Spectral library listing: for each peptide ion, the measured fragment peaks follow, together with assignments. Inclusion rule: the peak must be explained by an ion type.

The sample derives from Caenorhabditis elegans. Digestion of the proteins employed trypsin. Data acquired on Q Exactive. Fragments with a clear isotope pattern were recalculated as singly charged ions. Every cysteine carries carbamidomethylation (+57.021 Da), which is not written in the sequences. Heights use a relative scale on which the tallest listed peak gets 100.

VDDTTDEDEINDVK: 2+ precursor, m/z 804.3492
    (1177.5178 100) y10
    (330.1286 65) b3
    (475.2500 61) y4
    (1076.4764 51) y9
    (246.1805 48) y2
    (832.4007 30) y7
    (961.4431 29) y8
    (215.1028 27) b2
    (413.1644 22) b4-H2O
    (187.1066 21) a2
    (1393.5797 18) y12
    (147.1121 18) y1
    (588.3290 18) y5
    (332.1102 11) internal DDT
Chance of being right: 99%

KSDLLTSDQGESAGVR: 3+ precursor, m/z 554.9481
    (489.2773 100) y5
    (675.3427 99) y7
    (175.1189 41) y1
    (557.3266 34) b5
    (331.2090 34) y3
    (402.2454 31) y4
    (786.3677 20) y8-NH3
    (860.4319 16) b8
    (658.3734 10) b6
    (745.4023 8) b7
    (618.3182 8) y6
    (187.0723 7) internal GE
    (203.0663 7) internal SD
    (158.0917 6) y1-NH3
    (157.0969 6) internal GV
    (803.4048 6) y8
    (186.0863 5) internal QG
    (244.0931 5) internal DQ
    (640.3688 5) b6-H2O
    (331.1244 4) internal SDQ
Chance of being right: 99%